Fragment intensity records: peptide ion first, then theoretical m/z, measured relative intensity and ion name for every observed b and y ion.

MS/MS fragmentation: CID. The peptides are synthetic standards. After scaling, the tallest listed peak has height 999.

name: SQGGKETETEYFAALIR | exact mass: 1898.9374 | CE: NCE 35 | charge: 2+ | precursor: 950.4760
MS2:
picco 273.1194: 16 b3,
picco 288.2030: 35 y2,
picco 330.1408: 32 b4,
picco 401.2871: 106 y3,
picco 409.1880: 1 b8²⁺,
picco 458.2358: 92 b5,
picco 459.7118: 2 b9²⁺,
picco 472.3242: 124 y4,
picco 491.7715: 6 y8²⁺,
picco 524.2331: 2 b10²⁺,
picco 542.2953: 10 y9²⁺,
picco 543.3613: 203 y5,
picco 587.2784: 224 b6,
picco 657.3405: 11 y11²⁺,
picco 679.2990: 11 b12²⁺,
picco 688.3260: 111 b7,
picco 690.4297: 358 y6,
picco 714.8175: 17 b13²⁺,
picco 750.3361: 26 b14²⁺,
picco 785.9092: 167 y13²⁺,
picco 814.4199: 186 y14²⁺,
picco 817.3687: 247 b8,
picco 842.9307: 824 y15²⁺,
picco 853.4930: 488 y7,
picco 863.4202: 8 b16²⁺,
picco 906.9600: 51 y16²⁺,
picco 918.4163: 164 b9,
picco 982.5356: 305 y8,
picco 1047.4589: 140 b10,
picco 1083.5834: 841 y9,
picco 1210.5222: 105 b11,
picco 1212.6259: 463 y10,
picco 1313.6736: 999 y11,
picco 1357.5907: 97 b12,
picco 1428.6278: 74 b13,
picco 1442.7162: 718 y12,
picco 1499.6649: 88 b14,
picco 1570.8112: 31 y13,
picco 1612.7489: 66 b15,
picco 1627.8326: 27 y14,
picco 1684.8541: 109 y15,
picco 1725.8330: 70 b16
//

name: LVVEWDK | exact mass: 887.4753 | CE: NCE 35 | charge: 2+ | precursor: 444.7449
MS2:
picco 147.1128: 5 y1,
picco 213.1598: 305 b2,
picco 262.1397: 6 y2,
picco 289.1345: 1 y4²⁺,
picco 312.2282: 29 b3,
picco 338.6687: 24 y5²⁺,
picco 388.2029: 153 y6²⁺,
picco 448.2191: 7 y3,
picco 577.2617: 101 y4,
picco 627.3501: 5 b5,
picco 676.3301: 999 y5,
picco 742.3770: 15 b6,
picco 775.3985: 34 y6
//

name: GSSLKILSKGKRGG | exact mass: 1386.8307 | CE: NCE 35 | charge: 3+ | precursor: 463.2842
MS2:
picco 145.0608: 29 b2,
picco 145.0846: 29 y3²⁺,
picco 209.1321: 8 y4²⁺,
picco 232.0928: 16 b3,
picco 237.6428: 143 y5²⁺,
picco 289.1619: 46 y3,
picco 301.6903: 83 y6²⁺,
picco 345.1768: 261 b4,
picco 345.2063: 261 y7²⁺,
picco 350.2236: 15 b7²⁺,
picco 401.7483: 195 y8²⁺,
picco 417.2568: 118 y4,
picco 458.2903: 71 y9²⁺,
picco 473.2718: 14 b5,
picco 474.2783: 660 y5,
picco 486.2979: 12 b10²⁺,
picco 522.3378: 789 y10²⁺,
picco 550.3453: 31 b11²⁺,
picco 578.8799: 417 y11²⁺,
picco 586.3559: 87 b6,
picco 602.3733: 92 y6,
picco 622.3959: 999 y12²⁺,
picco 628.3959: 34 b12²⁺,
picco 665.9119: 18 y13²⁺,
picco 689.4053: 112 y7,
picco 699.4399: 100 b7,
picco 786.4720: 66 b8,
picco 802.4894: 42 y8,
picco 914.5670: 26 b9,
picco 915.5734: 36 y9,
picco 1043.6683: 3 y10
//

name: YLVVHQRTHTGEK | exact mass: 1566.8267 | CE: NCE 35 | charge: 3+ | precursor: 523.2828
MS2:
picco 147.1128: 1 y1,
picco 167.0921: 2 y3²⁺,
picco 277.1547: 122 b2,
picco 286.1454: 1 y5²⁺,
picco 333.1768: 3 y3,
picco 336.6692: 2 y6²⁺,
picco 376.2231: 30 b3,
picco 414.7198: 14 y7²⁺,
picco 434.2245: 9 y4,
picco 448.7587: 11 b7²⁺,
picco 475.2915: 13 b4,
picco 478.7491: 121 y8²⁺,
picco 499.2825: 18 b8²⁺,
picco 547.2785: 130 y9²⁺,
picco 567.8120: 9 b9²⁺,
picco 571.2834: 5 y5,
picco 596.8127: 267 y10²⁺,
picco 612.3504: 17 b5,
picco 618.3358: 6 b10²⁺,
picco 646.3469: 999 y11²⁺,
picco 646.8466: 999 b11²⁺,
picco 672.3311: 6 y6,
picco 702.8890: 122 y12²⁺,
picco 711.3679: 91 b12²⁺,
picco 740.4090: 5 b6,
picco 828.4323: 3 y7,
picco 896.5101: 1 b7,
picco 956.4908: 3 y8,
picco 997.5578: 1 b8,
picco 1093.5497: 1 y9,
picco 1134.6167: 1 b9,
picco 1235.6643: 1 b10
//